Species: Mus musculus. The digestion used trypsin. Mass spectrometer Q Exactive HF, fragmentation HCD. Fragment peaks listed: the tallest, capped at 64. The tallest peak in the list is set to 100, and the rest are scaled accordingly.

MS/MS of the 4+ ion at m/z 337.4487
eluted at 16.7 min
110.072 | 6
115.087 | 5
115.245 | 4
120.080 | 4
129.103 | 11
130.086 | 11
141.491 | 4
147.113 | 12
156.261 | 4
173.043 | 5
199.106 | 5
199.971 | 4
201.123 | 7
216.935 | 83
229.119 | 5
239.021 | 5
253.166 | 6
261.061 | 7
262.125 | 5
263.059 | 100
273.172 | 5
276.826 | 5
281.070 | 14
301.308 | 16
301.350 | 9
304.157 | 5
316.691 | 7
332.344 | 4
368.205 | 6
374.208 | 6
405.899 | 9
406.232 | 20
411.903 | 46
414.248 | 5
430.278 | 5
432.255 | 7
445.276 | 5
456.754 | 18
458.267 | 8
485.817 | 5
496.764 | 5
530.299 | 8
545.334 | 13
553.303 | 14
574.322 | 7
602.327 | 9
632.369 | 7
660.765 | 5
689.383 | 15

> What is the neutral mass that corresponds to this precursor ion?
Applying (m/z − 1.00728) × 4 yields 1345.766 Da.

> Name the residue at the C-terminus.
Lysine, i.e. K.

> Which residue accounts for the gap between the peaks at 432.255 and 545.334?
Here the gap is 113.079, a match for leucine or isoleucine (L/I) with its residue mass of 113.084.

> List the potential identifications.
ILRTSSGSIREK
Posterior probability: 90%
Lower-ranked matches: IIRTSSGISREK (10%)
The fragments do not clearly separate these candidates.

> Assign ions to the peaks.
129.103: y1-18, 130.086: y1-17, 147.113: y1, 273.172: y4(2+), 316.691: y5(2+), 374.208: y10(3+), 411.903: y11(3+), 414.248: y3-18, 432.255: y3, 458.267: b9(2+), 545.334: y4, 632.369: y5, 689.383: y6

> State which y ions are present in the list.
y1, y3, y4, y5, y6, y10 and y11.

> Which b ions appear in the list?
b9.

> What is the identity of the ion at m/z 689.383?
Ion: y6. m/z: 689.383. Corresponds to the last 6 residues (GSIREK), charge 1+.